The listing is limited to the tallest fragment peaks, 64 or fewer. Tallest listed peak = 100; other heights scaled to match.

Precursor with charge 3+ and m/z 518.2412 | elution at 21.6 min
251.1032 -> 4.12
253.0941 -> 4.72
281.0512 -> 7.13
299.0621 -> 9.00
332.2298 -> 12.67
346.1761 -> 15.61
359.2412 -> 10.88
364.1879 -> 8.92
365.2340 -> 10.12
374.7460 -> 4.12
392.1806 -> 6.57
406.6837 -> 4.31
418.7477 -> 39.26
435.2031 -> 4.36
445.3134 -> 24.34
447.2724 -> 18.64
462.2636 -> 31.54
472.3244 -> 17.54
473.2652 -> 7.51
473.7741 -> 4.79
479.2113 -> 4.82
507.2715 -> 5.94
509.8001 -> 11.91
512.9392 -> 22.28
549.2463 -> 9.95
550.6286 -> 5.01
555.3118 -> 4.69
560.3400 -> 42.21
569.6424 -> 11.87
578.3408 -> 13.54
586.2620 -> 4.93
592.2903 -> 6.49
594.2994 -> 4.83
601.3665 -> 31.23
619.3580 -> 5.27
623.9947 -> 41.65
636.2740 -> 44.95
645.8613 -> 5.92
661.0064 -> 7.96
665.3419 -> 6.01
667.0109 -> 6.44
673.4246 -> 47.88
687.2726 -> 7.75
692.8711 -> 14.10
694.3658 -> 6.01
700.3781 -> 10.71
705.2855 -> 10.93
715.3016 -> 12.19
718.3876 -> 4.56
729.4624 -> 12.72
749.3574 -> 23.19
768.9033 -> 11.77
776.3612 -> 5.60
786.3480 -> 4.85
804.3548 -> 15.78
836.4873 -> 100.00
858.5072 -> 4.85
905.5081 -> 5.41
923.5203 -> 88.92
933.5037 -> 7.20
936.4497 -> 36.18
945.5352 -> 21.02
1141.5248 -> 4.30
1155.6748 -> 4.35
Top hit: KNEMDSVISNMER 0.90
Chemical formula: C61H105N19O24S2
Theoretical neutral mass: 1551.7021 Da
Precursor error: -0.2 ppm
Bonds covered: 5 of 12
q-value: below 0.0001
Organism: Myxococcus xanthus
Precursor neutral mass: 1551.702 Da
Assignments:
y3 435.20
y4 549.25
y5 636.27
b6-H2O 687.27
b6 705.29
y6 749.36
a7 776.36
b7-H2O 786.35
b7 804.35
Another precursor seems to contribute: AEYGLHDEPISEKELLAR [z=4] - y3 359.24, y4 472.32, y5 601.37, y6 729.46, y7 858.51, y8 945.54, y10 1155.67

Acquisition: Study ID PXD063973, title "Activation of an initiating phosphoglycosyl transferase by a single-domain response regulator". Sample species: Myxococcus xanthus DK 1622. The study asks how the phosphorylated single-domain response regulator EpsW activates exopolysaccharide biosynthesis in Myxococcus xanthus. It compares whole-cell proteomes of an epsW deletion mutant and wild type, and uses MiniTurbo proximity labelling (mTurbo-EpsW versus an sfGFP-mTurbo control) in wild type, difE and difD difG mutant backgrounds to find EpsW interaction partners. Sample conditions: strain: DK1622 background; material: cells. Digestion protease: trypsin. How were the spectra acquired? On Orbitrap Exploris 480, using HCD.